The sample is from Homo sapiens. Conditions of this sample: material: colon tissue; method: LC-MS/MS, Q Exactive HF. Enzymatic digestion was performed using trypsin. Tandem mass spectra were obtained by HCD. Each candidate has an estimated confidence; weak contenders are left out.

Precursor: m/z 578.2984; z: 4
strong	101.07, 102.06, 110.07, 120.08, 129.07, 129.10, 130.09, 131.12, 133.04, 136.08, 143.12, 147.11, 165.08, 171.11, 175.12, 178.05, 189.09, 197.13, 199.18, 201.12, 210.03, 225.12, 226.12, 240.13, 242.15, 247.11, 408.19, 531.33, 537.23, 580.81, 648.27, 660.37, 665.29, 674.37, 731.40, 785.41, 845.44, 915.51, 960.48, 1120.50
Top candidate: VAAGAQIHQSLLC[Carbamidomethyl]DNAEVKER at M+1 (0.90)
PTMs: carbamidomethylation on C13 | Elemental formula: C96H161N31O33S | Calculated monoisotopic mass: 2308.1594 Da | Taxon: Homo sapiens | Measured neutral mass: 2309.164 Da (M+1 peak)
Peak assignments: 175.12 is y1, 531.33 is y4, 660.37 is y5, 731.40 is y6, 845.44 is y7, 960.48 is y8, 1120.50 is y9, 171.11 is b2, 242.15 is b3, 143.12 is a2, 101.07 is imm(Q), 102.06 is imm(E), 110.07 is imm(H), 133.04 is imm(C(cam))